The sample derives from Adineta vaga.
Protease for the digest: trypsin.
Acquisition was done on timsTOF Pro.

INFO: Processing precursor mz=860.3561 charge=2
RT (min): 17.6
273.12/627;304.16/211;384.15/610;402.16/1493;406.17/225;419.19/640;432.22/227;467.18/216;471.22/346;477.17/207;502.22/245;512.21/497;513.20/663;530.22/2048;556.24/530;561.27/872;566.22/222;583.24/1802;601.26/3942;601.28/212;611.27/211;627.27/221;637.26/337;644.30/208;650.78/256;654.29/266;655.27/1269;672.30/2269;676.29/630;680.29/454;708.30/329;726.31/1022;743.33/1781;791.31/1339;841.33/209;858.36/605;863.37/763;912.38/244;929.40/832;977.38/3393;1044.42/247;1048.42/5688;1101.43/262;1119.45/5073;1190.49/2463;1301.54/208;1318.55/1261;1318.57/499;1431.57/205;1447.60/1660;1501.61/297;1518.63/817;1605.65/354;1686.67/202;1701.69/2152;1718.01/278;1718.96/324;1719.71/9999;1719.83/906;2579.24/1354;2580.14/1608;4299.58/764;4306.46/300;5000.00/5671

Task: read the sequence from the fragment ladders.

From precursor m/z 860.3561 and charge 2+, the neutral mass comes to 1718.698 Da.

y series, reading in from the C-terminus, initial value water plus a proton (19.018):
y2 304.16: +285.14 = a gap that could be E + R, or V + W
y3 432.22: +128.06 = Q
y4 561.27: +129.05 = E
y5 676.29: +115.02 = D
y6 791.31: +115.02 = D
y? 977.38: +186.07 = a gap that could be W, or A + D, or E + G
y? 1048.42: +71.04 = A
y? 1119.45: +71.03 = A
y? 1190.49: +71.04 = A
y? 1318.55: +128.06 = Q
y? 1447.60: +129.05 = E
y? 1518.63: +71.03 = A
y? 1605.65: +87.02 = S
Spacing between the final y ion and MH+: 114.05 = N

b ions read from the N-terminal end; the starting point is a proton (1.007):
b? 273.12: +272.11 = an unread stretch
b? 402.16: +129.04 = E
b? 530.22: +128.06 = Q
b? 601.26: +71.04 = A
b? 672.30: +71.04 = A
b? 743.33: +71.03 = A
b? 858.36: +115.03 = D
b? 929.40: +71.04 = A
b? 1044.42: +115.02 = D

Reading, N- to C-terminus: NSAEQAAADADDEQ(285.14 Da) (unresolved stretches are given as masses).

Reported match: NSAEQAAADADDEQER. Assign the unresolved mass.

285.14: ER, 285.144 by calculation
Calculated mass 1718.698 Da; observed 1718.698 Da.

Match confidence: very high, 99%
Ions assigned: b3+ (273.12); y2+ (304.16); b4-H2O+ (384.15); b4+ (402.16); y3+ (432.22); a5+ (502.22); b5-H2O+ (512.21); b5-NH3+ (513.20); b5+ (530.22); y4+ (561.27); b6+ (601.26); a7+ (644.30); y12-H2O++ (650.78); b7-H2O+ (654.29); b7-NH3+ (655.27); b7+ (672.30); y5+ (676.29); b8-NH3+ (726.31); b8+ (743.33); y6+ (791.31); b9-NH3+ (841.33); b9+ (858.36); b10-NH3+ (912.38); b10+ (929.40); y8+ (977.38); b11+ (1044.42); y9+ (1048.42); y10-H2O+ (1101.43); y10+ (1119.45); y11+ (1190.49); y12-NH3+ (1301.54); y12+ (1318.55); y13+ (1447.60); y14-NH3+ (1501.61); y14+ (1518.63); y15+ (1605.65); precursor+ (1719.71)